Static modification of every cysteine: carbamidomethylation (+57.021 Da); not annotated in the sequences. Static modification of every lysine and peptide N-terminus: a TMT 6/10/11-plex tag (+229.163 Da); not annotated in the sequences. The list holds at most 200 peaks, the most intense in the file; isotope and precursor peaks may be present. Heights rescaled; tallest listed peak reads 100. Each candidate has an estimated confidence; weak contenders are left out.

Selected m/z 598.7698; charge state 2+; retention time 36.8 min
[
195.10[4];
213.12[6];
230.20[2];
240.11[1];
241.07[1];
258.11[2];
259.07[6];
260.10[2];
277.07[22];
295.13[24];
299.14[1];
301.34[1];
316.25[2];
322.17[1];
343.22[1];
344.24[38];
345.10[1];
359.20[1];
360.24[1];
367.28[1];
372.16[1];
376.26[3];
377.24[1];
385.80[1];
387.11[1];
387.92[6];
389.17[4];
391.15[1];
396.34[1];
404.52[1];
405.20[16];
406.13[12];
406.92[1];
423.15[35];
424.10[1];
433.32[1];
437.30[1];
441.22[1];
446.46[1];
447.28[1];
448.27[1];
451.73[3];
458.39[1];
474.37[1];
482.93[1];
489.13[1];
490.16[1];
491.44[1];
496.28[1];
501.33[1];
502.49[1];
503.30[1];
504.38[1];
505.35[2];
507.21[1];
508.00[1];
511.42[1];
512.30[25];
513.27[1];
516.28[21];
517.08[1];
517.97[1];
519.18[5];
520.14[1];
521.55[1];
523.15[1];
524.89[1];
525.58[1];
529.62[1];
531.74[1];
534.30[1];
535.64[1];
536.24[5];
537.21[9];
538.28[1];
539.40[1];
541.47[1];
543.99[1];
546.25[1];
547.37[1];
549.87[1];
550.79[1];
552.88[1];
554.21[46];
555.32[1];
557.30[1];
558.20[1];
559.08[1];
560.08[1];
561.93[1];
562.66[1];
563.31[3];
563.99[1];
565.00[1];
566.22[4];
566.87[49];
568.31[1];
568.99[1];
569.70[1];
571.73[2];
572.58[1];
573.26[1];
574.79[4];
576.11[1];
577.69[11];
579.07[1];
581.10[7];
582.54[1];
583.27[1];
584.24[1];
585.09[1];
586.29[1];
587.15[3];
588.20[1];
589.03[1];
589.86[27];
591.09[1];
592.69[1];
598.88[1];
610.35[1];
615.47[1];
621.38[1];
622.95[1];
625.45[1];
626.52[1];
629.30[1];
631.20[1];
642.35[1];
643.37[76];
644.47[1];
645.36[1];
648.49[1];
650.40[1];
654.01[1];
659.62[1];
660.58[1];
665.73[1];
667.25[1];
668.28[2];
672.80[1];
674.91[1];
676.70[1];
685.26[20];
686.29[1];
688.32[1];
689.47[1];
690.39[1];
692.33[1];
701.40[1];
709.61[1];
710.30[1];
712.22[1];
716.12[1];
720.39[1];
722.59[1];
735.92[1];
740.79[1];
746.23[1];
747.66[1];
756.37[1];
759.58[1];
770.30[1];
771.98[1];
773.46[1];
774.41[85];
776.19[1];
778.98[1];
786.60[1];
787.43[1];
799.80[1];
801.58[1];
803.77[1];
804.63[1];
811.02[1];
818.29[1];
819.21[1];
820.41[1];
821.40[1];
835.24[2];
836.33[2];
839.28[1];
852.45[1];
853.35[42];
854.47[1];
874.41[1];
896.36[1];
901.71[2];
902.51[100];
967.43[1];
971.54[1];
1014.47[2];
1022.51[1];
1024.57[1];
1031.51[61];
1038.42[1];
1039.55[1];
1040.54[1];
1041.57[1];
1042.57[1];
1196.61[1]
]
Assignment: NPAMMQEM[Oxidation] (99%)
PTMs: oxidation on M8
Calculated mass: 1195.5238 Da
Backbone bonds with an ion: 6 of 7
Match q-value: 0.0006
Neutral mass: 1195.525 Da
What each peak is:
| m/z | ion |
|---|---|
| 277.07 | y2-H2O |
| 295.13 | y2 |
| 316.25 | a1 |
| 344.24 | b1 |
| 405.20 | y3-H2O |
| 423.15 | y3 |
| 424.10 | y3 iso1 |
| 512.30 | b3 |
| 513.27 | b3 iso1 |
| 536.24 | y4-H2O |
| 537.21 | y4-NH3 |
| 538.28 | y4-NH3 iso1 |
| 554.21 | y4 |
| 555.32 | y4 iso1 |
| 589.86 | precursor-H2O++ |
| 643.37 | b4 |
| 644.47 | b4 iso1 |
| 668.28 | y5-NH3 |
| 685.26 | y5 |
| 686.29 | y5 iso1 |
| 774.41 | b5 |
| 835.24 | y7-H2O |
| 853.35 | y7 |
| 854.47 | y7 iso1 |
| 902.51 | b6 |
| 1031.51 | b7 |

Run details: The sample derives from Homo sapiens. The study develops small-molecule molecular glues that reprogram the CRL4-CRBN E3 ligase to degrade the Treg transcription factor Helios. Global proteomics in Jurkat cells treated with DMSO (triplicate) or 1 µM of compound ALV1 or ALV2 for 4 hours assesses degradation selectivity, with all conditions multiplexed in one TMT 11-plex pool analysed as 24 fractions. The sample: run type: fraction series; strain: Jurkat; material: cells; health: T-cell acute lymphoblastic leukemia cell line; time: 4 hours; tmt channels: vehicle (DMSO) x3, ALV1 1 µM, ALV2 1 µM; fraction: 7. Proteins were subjected to digestion with trypsin. Which instrument and fragmentation? Orbitrap Fusion Lumos and CID. Fragments were measured at unit resolution, so match them within 0.5 m/z.